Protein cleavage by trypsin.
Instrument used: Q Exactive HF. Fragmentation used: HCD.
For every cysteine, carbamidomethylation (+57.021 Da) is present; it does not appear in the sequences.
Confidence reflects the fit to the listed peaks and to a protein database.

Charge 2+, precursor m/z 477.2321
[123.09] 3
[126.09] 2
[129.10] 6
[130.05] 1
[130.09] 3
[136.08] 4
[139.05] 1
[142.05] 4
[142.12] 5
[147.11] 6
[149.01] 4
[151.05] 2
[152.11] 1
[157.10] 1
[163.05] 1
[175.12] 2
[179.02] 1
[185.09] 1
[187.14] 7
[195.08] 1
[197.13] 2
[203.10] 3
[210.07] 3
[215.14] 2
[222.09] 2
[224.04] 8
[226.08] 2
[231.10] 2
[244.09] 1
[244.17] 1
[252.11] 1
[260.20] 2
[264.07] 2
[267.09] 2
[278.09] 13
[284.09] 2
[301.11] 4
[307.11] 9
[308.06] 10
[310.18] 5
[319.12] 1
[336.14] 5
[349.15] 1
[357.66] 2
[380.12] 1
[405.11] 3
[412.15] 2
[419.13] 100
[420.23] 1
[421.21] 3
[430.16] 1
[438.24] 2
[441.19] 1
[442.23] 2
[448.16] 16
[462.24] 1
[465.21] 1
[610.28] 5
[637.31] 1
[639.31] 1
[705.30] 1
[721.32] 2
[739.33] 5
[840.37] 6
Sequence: ITEGDQYK 99%
Mods: none
Formula: C41H64N10O16
Calculated mass: 952.4502 Da
Precursor error: -0.6 ppm
Share of listed intensity explained: 20%
Cleavages seen: 6 of 7
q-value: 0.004
Neutral mass: 952.450 Da
Cleavage: one end was not made by the enzyme
Order not fixed by the main ion series: G4-D5
Explained peaks:
- 147.11: y(1) +K
- 310.18: y(2) +Y
- 438.24: y(3) +Q
- 610.28: y(5) +GD
- 739.33: y(6) +E
- 840.37: y(7) +T
- 215.14: b(2) +IT
- 129.10: y(1)-H2O
- 130.09: y(1)-NH3
- 420.23: y(3)-H2O
- 421.21: y(3)-NH3
- 721.32: y(6)-H2O
- 197.13: b(2)-H2O
- 187.14: a(2)
- 136.08: Y immonium